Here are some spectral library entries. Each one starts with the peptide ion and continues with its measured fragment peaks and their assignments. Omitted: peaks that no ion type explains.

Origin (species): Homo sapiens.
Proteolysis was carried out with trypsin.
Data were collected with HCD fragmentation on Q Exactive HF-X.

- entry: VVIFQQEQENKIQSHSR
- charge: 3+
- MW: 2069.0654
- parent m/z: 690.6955
* (171.149 100%) (a2)
* (175.119 22%) (y1)
* (185.164 14%) (VI-CO internal)
* (199.144 94%) (b2)
* (213.158 9%) (VI internal)
* (233.164 16%) (IF-CO internal)
* (258.108 6%) (QE internal)
* (261.156 12%) (IF internal)
* (262.149 8%) (y2)
* (276.133 10%) (FQ internal)
* (312.226 13%) (b3)
* (389.216 7%) (IFQ internal)
* (399.208 7%) (y3)
* (486.238 15%) (y4)
* (586.953 5%) (y14+++)
* (605.304 7%) (y10-NH3++)
* (614.302 21%) (y5)
* (669.326 8%) (y11-H2O++)
* (678.330 16%) (y11++)
* (727.375 15%) (y6)
* (733.357 9%) (y12-H2O++)
* (733.851 17%) (y12-NH3++)
* (742.363 20%) (y12++)
* (797.381 15%) (y13-H2O++)
* (797.880 34%) (y13-NH3++)
* (806.394 22%) (y13++)
* (871.413 8%) (y14-NH3++)
* (871.908 11%) (y14-NH3++ M+1)
* (879.926 73%) (y14++)
* (927.470 9%) (y15-H2O++)
* (927.949 11%) (y15-NH3++)
* (936.467 64%) (y15++)
* (969.506 9%) (y8)
* (1098.550 7%) (y9)
* (1226.606 6%) (y10)
//
Confidence in the match: almost certain

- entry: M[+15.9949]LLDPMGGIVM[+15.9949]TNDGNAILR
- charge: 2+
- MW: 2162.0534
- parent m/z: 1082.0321
* (175.118 54%) (y1)
* (197.128 20%) (b2-CH4SO)
* (228.132 15%) (GGI internal)
* (233.131 85%) (a2)
* (261.126 97%) (b2)
* (288.202 23%) (y2)
* (310.212 21%) (b3-CH4SO)
* (331.123 22%) (TND internal)
* (374.211 72%) (b3)
* (401.288 12%) (y3)
* (425.237 37%) (b4-CH4SO)
* (456.228 17%) (PMGGI internal)
* (489.237 75%) (b4)
* (555.294 14%) (PMGGIV internal)
* (643.386 48%) (y6)
* (758.411 14%) (y7)
* (805.912 16%) (y16-CH4SO++)
* (829.402 15%) (y16-NH3++)
* (837.920 83%) (y16++)
* (872.456 23%) (y8)
* (944.447 20%) (b9)
* (973.516 40%) (y9)
* (1056.543 13%) (y10-CH4SO)
* (1120.539 47%) (y10)
* (1219.600 52%) (y11)
* (1332.694 14%) (y12)
* (1389.699 22%) (y13)
* (1446.728 51%) (y14)
* (1610.829 57%) (y16-CH4SO)
* (1674.819 100%) (y16)
* (1789.823 24%) (y17)
//
Confidence in the match: almost certain